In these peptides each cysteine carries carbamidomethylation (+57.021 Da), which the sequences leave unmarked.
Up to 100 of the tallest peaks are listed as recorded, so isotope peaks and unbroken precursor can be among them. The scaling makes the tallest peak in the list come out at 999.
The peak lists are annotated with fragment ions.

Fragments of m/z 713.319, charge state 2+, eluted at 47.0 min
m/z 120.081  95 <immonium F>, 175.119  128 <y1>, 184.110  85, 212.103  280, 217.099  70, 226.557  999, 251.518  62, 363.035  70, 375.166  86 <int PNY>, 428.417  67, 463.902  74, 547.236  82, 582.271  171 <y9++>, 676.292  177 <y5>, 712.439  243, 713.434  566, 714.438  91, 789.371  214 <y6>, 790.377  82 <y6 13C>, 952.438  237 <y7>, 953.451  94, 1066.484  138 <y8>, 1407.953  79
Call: FDPNYIENEER
Match probability: 65%
Runners-up: FDPNYLENEER (30%)
Leucine and isoleucine cannot be told apart here.
Measured neutral mass: 1424.623 Da

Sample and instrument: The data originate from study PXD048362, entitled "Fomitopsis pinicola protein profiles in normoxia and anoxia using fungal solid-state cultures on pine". Taxonomy: Fomitopsis pinicola. Proteolytic enzyme: trypsin. The peptides were measured on Orbitrap Exploris 480.